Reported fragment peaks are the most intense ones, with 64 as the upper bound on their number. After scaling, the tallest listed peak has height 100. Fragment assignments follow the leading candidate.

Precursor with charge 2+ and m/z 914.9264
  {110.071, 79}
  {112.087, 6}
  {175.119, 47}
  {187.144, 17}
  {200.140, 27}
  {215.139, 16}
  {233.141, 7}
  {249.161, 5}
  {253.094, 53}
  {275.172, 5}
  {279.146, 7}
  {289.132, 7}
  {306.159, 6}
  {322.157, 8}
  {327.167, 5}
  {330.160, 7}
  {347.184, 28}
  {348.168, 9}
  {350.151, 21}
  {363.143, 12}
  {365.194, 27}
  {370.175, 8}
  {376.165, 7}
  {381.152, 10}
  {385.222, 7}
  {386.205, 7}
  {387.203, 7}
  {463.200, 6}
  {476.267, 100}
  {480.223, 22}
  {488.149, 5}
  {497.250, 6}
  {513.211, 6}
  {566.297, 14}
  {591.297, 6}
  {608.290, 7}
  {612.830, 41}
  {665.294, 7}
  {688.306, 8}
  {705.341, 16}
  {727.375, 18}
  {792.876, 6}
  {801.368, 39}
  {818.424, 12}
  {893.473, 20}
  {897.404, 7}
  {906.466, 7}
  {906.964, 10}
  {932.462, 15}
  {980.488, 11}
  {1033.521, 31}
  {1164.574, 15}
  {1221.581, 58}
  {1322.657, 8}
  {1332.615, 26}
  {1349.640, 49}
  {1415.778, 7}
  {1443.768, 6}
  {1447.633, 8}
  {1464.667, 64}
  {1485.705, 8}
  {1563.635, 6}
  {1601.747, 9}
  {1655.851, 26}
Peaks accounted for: 175.119 is y1, 306.159 is y2, 476.267 is y4, 591.297 is y5, 705.341 is y6, 818.424 is y7, 932.462 is y8, 1033.521 is y9, 1164.574 is y10, 1221.581 is y11, 1349.640 is y12, 1464.667 is y13, 1601.747 is y14, 801.368 is y14++, 365.194 is b3, 480.223 is b4, 608.290 is b5, 665.294 is b6, 897.404 is b8, 289.132 is y2-NH3, 688.306 is y6-NH3, 1332.615 is y12-NH3, 1447.633 is y13-NH3, 347.184 is b3-H2O, 348.168 is b3-NH3, 463.200 is b4-NH3, 200.140 is a2, 253.094 is internal-HD, 381.152 is internal-HDQ, 110.071 is imm H, 112.087 is imm R-NH3
Best candidate: NIHDQGMTNINDGLMR (prob. 99%)
Calculated mass: 1827.8356 Da; Explained intensity: 70%; Backbone bonds with an ion: 13 of 15; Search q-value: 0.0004; Protein match: Inter-alpha-trypsin inhibitor heavy chain H3 (ITIH3, A0A6J2CIA4); Residues: 353-368; Order not shown by the fragments: N1-I2, G13-L14

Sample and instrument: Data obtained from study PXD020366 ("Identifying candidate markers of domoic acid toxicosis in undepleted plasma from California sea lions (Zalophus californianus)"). The sample derives from Zalophus californianus. Re-analysis of undepleted plasma from California sea lions with or without chronic domoic acid toxicosis, to find candidate protein markers of the disease. 31 plasma samples (14 with toxicosis, 17 without) were analysed in randomized order by label-free shotgun proteomics, with a pooled sample as technical replicate. Sample conditions: material: plasma, undepleted. Proteins were digested with trypsin. The mass spectrometer was Orbitrap Fusion Lumos.